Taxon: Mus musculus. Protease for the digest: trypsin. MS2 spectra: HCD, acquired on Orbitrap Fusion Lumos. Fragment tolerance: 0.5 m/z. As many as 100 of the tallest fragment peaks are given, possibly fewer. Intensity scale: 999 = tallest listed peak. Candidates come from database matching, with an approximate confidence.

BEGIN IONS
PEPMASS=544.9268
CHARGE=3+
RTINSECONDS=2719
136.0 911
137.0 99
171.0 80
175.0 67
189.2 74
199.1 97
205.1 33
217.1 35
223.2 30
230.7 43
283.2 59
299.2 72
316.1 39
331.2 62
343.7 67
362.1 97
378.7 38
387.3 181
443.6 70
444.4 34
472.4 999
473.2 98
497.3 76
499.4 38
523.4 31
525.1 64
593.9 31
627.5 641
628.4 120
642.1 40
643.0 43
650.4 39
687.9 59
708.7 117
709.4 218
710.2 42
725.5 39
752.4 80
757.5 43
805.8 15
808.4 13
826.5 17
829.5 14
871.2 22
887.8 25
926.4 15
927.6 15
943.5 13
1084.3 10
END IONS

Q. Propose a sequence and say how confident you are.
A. ESYYFGLSPEERR
Reliability: 99%

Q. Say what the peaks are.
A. 472.4 = y8++; 136.0 = imm. Y; 627.5 = y10++; 387.3 = y6++; 708.7 = y11++; 199.1 = b2-H2O; 362.1 = b3-H2O; 752.4 = y12++; 189.2 = a2; 443.6 = y7++; 343.7 = y5++; 175.0 = y1; 525.1 = b4-H2O; 331.2 = y2; 643.0 = b11-H2O++; 230.7 = y3++; 217.1 = b2; 943.5 = y8

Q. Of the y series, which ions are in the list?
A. y1, y2, y3, y5, y6, y7, y8, y10, y11 and y12.

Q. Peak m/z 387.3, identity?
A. What appears at m/z 387.3 is y6++, namely the last 6 residues (SPEERR), charge 2+.